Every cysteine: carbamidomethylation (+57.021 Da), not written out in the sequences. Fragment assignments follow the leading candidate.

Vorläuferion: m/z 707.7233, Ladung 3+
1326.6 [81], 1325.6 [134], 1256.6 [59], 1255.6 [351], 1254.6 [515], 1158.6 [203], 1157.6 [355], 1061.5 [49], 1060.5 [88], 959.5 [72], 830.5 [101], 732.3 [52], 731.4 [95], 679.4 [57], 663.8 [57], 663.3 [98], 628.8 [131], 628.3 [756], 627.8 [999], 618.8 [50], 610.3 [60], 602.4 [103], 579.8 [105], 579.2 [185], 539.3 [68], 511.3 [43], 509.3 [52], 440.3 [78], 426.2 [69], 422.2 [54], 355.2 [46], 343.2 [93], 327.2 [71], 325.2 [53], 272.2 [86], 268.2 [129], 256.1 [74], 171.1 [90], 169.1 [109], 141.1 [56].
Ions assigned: 602.4 is y5, 731.4 is y6 +E, 830.5 is y7 +V, 959.5 is y8 +E, 1060.5 is y9 +T, 1157.6 is y10 +P, 579.2 is y10^2, 1254.6 is y11 +P, 627.8 is y11^2, 1325.6 is y12 +A, 663.3 is y12^2, 171.1 is b2 +VA, 355.2 is b4 +SP, 426.2 is b5 +A, 256.1 is y2-H2O, 618.8 is y11-H2O^2, 679.4 is b8-H2O, 327.2 is a4, 732.3 is y6 M+1, 1158.6 is y10 M+1, 1255.6 is y11 M+1, 1326.6 is y12 M+1
Rank 1: VASPAVTAVAPPTEVEAEKVR
ID confidence: very strong
Cleavages seen: 11 of 20; From protein: Serine--glyoxylate transaminase (Tery_3167, Q10ZM9); Organism: Trichodesmium erythraeum

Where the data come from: Species of origin: Trichodesmium erythraeum IMS101. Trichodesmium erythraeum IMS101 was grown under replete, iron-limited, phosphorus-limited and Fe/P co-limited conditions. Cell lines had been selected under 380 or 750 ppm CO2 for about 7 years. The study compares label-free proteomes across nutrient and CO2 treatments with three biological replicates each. Sample conditions: strain: IMS101. Digestion: trypsin. Instrument of acquisition: Orbitrap Fusion. Low-resolution MS/MS; allow 0.5 m/z on fragment masses.